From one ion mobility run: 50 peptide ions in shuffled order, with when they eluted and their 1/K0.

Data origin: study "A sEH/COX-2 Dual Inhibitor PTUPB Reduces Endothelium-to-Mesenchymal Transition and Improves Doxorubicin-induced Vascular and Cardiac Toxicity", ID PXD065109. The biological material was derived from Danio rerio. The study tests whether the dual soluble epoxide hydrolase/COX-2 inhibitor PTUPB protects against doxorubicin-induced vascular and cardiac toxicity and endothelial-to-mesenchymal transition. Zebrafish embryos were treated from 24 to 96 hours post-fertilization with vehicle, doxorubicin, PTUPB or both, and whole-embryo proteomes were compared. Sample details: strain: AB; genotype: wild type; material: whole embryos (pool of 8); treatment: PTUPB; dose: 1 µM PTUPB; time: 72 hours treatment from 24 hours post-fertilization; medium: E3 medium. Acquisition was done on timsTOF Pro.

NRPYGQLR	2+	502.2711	61.0	0.810
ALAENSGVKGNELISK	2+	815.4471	61.0	1.050
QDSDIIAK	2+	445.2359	22.1	0.768
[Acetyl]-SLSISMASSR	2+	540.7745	41.5	0.876
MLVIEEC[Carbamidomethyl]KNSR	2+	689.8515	27.7	0.964
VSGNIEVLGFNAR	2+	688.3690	61.6	0.937
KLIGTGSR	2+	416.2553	18.6	0.753
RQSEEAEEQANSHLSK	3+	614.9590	19.2	0.882
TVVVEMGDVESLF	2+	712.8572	65.8	0.942
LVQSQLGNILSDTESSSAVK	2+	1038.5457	60.9	1.174
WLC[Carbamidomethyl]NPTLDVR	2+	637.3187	62.0	0.900
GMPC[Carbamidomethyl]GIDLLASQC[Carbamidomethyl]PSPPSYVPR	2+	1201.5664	65.1	1.244
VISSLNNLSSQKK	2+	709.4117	26.9	0.988
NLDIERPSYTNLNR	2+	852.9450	63.8	1.067
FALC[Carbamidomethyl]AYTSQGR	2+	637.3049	56.1	0.897
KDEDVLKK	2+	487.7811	16.4	0.772
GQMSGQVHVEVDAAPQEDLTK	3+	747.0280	59.5	0.842
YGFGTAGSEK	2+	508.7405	24.6	0.807
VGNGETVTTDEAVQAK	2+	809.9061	24.6	1.033
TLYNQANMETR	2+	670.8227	26.4	0.896
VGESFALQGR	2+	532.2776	30.3	0.827
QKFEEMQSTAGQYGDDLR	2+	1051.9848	60.2	1.153
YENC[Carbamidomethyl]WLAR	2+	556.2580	56.9	0.877
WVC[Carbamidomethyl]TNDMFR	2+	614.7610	60.2	0.891
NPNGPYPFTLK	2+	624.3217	60.1	0.898
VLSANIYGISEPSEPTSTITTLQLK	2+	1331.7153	66.4	1.314
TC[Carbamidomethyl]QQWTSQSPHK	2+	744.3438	20.6	0.981
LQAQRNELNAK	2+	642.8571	20.0	0.935
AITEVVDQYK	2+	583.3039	51.3	0.862
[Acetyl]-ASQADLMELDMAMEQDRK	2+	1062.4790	63.0	1.232
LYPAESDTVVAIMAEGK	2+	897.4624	66.6	1.082
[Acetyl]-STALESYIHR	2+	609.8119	57.5	0.896
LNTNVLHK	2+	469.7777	24.1	0.790
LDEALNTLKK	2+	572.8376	27.1	0.902
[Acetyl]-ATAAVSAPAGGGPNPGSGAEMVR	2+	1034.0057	38.0	1.202
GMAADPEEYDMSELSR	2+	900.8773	53.0	1.040
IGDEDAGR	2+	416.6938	15.7	0.746
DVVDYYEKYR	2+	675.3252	60.0	0.957
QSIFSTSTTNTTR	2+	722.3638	29.7	0.968
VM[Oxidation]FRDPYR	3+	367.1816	64.5	0.700
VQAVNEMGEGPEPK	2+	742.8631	40.8	0.955
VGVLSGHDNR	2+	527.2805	20.8	0.844
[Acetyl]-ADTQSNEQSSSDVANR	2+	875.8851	20.5	1.026
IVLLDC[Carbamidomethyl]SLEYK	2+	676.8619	64.7	0.948
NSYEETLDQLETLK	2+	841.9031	61.2	1.053
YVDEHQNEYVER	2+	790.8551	22.3	0.996
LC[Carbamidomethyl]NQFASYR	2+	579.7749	29.0	0.869
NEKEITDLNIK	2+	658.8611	29.9	0.921
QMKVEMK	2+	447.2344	21.0	0.796
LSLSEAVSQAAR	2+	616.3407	57.3	0.880